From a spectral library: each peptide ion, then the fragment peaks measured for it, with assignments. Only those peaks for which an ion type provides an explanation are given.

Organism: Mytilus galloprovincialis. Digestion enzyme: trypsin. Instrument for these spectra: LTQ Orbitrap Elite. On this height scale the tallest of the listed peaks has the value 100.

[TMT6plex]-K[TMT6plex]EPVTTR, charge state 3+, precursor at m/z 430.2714
112.0869 9 imm. R-NH3
175.1192 84 y(1)
230.1706 100 tag ion
259.1399 19 y(2)-NH3
276.1667 13 y(2)
298.1769 9 internal-PVT
360.1875 14 y(3)-NH3
377.2141 18 y(3)
556.3077 11 y(5)-NH3
573.3359 86 y(5)
587.4279 23 b(1)
688.4755 56 a(2)
702.3729 17 y(6)
716.4666 71 b(2)
813.5247 56 b(3)
884.5969 56 a(4)
912.5917 34 b(4)
985.6490 10 a(5)
995.6283 14 b(5)-H2O
1013.6394 19 b(5)
1288.8042 88 p
Est. probability: 0.99

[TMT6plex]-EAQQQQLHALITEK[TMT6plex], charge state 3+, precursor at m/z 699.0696
101.0705 17 imm. Q
110.0711 100 imm. H
181.1082 8 internal-HA-CO
209.1036 15 internal-HA
230.1703 82 tag ion
251.1499 8 internal-LH
257.1244 14 internal-QQ
322.1876 12 internal-LHA
331.2183 9 a(1)
359.2131 13 b(1)
376.2755 44 y(1)
430.2502 33 b(2)
505.3178 24 y(2)
530.3129 7 a(3)
558.3090 71 b(3)
606.3662 51 y(3)
658.3694 11 a(4)
686.3672 61 b(4)
719.4492 40 y(4)
786.4297 11 a(5)
814.4255 59 b(5)
832.5320 34 y(5)
903.5728 31 y(6)
914.4890 23 a(6)
925.4601 7 b(6)-NH3
942.4818 66 b(6)
1040.6232 12 y(7)
1055.5677 38 b(7)
1192.6252 15 b(8)
Est. probability: 0.99

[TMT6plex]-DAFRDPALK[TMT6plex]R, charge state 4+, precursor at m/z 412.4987
112.0868 9 imm. R-NH3
120.0807 36 imm. F
158.0923 7 y(1)-NH3
175.1187 40 y(1)
230.1699 44 tag ion
345.1970 33 b(1)
388.2390 15 a(2)
416.2342 32 b(2)
466.2448 5 b(6)++
490.2404 11 internal-AFRD
515.3504 10 y(2)-NH3
535.3069 8 a(3)
563.3015 11 b(3)
628.4338 5 y(3)-NH3
699.4706 4 y(4)-NH3
702.3727 4 b(4)-NH3
716.4973 9 y(4)
719.4023 14 b(4)
813.5493 100 y(5)
817.4036 10 b(5)-NH3
834.4299 57 b(5)
1002.5190 12 b(7)
1302.7800 5 y(9)
Est. probability: 0.99

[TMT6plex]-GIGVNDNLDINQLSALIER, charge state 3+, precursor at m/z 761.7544
175.1192 53 y(1)
230.1701 79 tag ion
287.1909 18 b(1)
372.2805 17 a(2)
400.2754 33 b(2)
457.2966 94 b(3)
528.3668 24 a(4)
556.3647 100 b(4)
688.3997 49 y(6)
785.4340 51 b(6)
801.4806 37 y(7)
899.4740 61 b(7)
1043.5778 77 y(9)
1127.5818 70 b(9)
Est. probability: 0.99

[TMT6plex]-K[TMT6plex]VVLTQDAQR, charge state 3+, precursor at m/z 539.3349
101.0706 12 imm. Q
112.0870 8 imm. R-NH3
158.0928 8 y(1)-NH3
175.1192 48 y(1)
230.1704 100 tag ion
286.1523 14 y(2)-NH3
294.2182 20 b(1)++
343.7523 23 b(2)++
345.1424 9 internal-TQD
374.2149 70 y(3)
559.4310 32 a(1)
587.4291 9 b(1)
617.3011 10 y(5)
658.5011 45 a(2)
718.3474 24 y(6)
831.4317 30 y(7)
898.6479 24 b(4)
930.5008 30 y(8)
981.6853 12 b(5)-H2O
999.7004 16 b(5)
1029.5624 20 y(9)
1242.7823 23 b(7)
Est. probability: 0.99